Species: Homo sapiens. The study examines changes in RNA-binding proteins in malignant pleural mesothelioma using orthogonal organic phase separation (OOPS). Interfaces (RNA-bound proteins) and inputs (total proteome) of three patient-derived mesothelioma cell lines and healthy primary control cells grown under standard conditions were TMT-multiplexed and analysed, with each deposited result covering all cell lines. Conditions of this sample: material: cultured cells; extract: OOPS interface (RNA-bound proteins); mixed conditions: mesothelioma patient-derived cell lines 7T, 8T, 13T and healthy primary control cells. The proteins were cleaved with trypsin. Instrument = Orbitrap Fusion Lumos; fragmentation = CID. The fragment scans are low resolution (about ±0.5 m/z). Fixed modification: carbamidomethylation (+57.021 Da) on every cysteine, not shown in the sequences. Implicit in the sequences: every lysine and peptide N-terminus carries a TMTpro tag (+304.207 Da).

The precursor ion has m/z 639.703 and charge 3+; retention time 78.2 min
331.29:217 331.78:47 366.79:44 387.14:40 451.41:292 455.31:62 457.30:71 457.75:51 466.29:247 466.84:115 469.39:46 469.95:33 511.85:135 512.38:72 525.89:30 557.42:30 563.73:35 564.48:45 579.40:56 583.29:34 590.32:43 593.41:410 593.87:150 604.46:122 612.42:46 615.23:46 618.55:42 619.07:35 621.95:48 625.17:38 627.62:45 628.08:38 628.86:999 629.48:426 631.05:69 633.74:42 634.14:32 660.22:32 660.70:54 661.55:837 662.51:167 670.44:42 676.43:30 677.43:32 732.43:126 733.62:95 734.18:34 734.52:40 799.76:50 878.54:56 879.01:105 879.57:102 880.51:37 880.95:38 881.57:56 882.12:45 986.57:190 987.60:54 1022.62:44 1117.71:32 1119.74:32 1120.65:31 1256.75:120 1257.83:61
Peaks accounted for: 451.41 is y1 +K | 564.48 is y2 +L | 661.55 is y3 +P | 331.29 is y3^2+ | 732.43 is y4 +A | 455.31 is b5^2+ | 1022.62 is b6 +I | 511.85 is b6^2+ | 593.41 is b7^2+ +Y | 1256.75 is b8 +A | 628.86 is b8^2+ | 677.43 is b9^2+ +P | 662.51 is y3 iso1 | 1257.83 is b8 iso1
Suggested sequence: TNPEYIYAPLK (prob. 0.99)
Modifications: only the fixed ones
Measured neutral mass: 1916.087 Da